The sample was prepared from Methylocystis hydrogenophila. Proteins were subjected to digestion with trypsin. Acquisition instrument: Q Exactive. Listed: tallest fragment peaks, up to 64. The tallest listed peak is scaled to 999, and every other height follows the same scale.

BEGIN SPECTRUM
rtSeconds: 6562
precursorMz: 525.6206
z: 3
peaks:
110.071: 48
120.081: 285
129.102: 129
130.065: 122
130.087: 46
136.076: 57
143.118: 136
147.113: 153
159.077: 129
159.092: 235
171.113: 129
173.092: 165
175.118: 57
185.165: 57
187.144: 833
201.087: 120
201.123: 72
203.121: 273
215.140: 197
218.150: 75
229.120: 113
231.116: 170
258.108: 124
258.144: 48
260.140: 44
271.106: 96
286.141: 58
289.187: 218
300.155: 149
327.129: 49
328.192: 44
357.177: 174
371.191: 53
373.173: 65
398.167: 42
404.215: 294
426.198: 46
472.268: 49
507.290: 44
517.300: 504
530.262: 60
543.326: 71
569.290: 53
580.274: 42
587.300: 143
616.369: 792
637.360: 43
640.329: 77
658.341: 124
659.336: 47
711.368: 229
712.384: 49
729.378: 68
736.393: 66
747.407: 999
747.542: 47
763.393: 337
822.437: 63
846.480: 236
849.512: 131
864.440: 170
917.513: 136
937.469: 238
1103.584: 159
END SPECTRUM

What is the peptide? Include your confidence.
1. TLSAVDAAVMVIDAAK (prob. 99%)

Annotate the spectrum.
y7+ 747.407
a2+ 187.144
y6+ 616.369
y5+ 517.300
y4+ 404.215
internal VM-CO 203.121
y8+ 846.480
b8-H2O+ 711.368
y3+ 289.187
b2+ 215.140
internal AVDA 357.177
internal VM 231.116
y11+ 1103.584
y1+ 147.113
internal IDA 300.155
b6+ 587.300
internal AV-CO 143.118
y9+ 917.513
internal AV 171.113
internal SA 159.077
y1-H2O+ 129.102
internal DAA 258.108
b7+ 658.341
internal ID 229.120
b7-H2O+ 640.329
y2+ 218.150
y2-NH3+ 201.123
b8+ 729.378
internal SAVD 373.173
internal AVD 286.141
internal IDAA 371.191
b6-H2O+ 569.290
b5+ 472.268
internal SAV 258.144
y1-NH3+ 130.087

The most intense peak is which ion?
m/z 747.407 is y7+: the last 7 residues (MVIDAAK), charge 1+.

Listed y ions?
y1, y2, y3, y4, y5, y6, y7, y8, y9 and y11.

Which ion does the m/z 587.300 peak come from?
m/z 587.300 is identified as b6+, representing the first 6 residues (TLSAVD), charge 1+.

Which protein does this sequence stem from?
Peptide chain release factor 3 (prfC, A0A9W6GTD9, Methylocystis echinoides), residues 102 to 117 (shared; other genes: 1).